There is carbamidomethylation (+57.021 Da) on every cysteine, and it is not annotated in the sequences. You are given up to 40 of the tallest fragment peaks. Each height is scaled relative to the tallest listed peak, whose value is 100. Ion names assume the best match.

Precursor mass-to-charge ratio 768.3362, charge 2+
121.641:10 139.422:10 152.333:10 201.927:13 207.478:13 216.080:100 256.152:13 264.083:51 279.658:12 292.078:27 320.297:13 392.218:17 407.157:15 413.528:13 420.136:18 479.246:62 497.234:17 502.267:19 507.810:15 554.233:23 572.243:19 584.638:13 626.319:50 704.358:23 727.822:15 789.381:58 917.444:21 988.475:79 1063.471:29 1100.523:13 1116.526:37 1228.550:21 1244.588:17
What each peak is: 264.083 a(2) | 292.078 b(2) | 392.218 y(4) | 420.136 b(3) | 479.246 y(5) | 626.319 y(6) | 789.381 y(7) | 917.444 y(8) | 988.475 y(9) | 1116.526 y(10) | 1244.588 y(11)
First choice: CMQQAQYFSSGTK (confidence 0.99)
Modified residues: only the fixed ones; Chemical formula: C64H98N18O22S2; Precursor error: +2.2 ppm; Matched intensity: 51%; Cleavages seen: 8 of 12; Order not shown by the fragments: C1-M2, S10-K13

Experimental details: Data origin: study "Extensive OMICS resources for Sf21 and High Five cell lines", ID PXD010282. The study's record names Spodoptera frugiperda and Trichoplusia ni. Sample conditions: strain: High Five; material: cells; extract: tryptic peptides, high pH reversed-phase prefractionated; method: MaxQuant Andromeda peak list, HCD FTMS. Enzyme used for proteolysis: trypsin. The software merged each recognised isotope cluster into one peak at charge 1.